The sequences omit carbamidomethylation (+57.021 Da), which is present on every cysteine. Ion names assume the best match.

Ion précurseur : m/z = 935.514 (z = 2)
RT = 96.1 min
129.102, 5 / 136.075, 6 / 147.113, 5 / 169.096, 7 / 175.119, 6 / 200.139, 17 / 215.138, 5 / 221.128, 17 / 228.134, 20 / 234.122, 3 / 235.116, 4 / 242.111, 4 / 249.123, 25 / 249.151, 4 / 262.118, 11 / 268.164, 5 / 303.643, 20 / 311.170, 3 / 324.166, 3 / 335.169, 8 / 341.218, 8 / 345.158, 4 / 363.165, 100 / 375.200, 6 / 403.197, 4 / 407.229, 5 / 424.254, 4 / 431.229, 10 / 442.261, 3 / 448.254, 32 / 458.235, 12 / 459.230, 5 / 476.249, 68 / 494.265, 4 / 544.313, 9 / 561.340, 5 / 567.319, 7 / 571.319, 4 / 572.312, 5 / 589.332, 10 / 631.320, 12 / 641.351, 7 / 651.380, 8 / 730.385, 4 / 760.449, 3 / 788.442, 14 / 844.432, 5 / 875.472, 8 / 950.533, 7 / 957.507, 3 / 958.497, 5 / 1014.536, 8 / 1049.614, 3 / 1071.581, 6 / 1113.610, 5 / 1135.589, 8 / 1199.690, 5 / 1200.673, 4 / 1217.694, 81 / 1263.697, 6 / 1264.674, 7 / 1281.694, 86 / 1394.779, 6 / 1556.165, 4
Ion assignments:
363.165: b3
1281.694: y12
1217.694: y12-CH4SO
476.249: b4
448.254: a4
249.123: b2
228.134: int NL
221.128: a2
200.139: int NL-CO
631.320: y5
458.235: b4-H2O
262.118: int FN
589.332: b5
1014.536: y9
341.218: int NLI
335.169: a3
950.533: y9-CH4SO
1264.674: y12-NH3
169.096: int PA
567.319: y5-CH4SO
641.351: y12++
375.200: int FNL
1394.779: y13
844.432: y7
268.164: int PAV
1113.610: y10
561.340: a5
407.229: y3
147.113: y1
129.102: y1-H2O
730.385: y6
571.319: b5-H2O
345.158: b3-H2O
494.265: y4
234.122: int FN-CO
957.507: y8
1049.614: y10-CH4SO
324.166: int VHS
Candidates, best first:
1) TFNLIPAVGLNVHSM(+15.99)LK, probability 99%
Mods: oxidation on M15; Molecular formula: C85H140N22O23S; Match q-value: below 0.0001; Observed mass: 1869.013 Da

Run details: The study covers Caenorhabditis elegans and Homo sapiens. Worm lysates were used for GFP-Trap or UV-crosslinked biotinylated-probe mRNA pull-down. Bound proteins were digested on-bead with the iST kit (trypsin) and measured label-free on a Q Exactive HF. Digestion of the proteins employed trypsin. Recorded with HCD fragmentation (instrument: Q Exactive HF).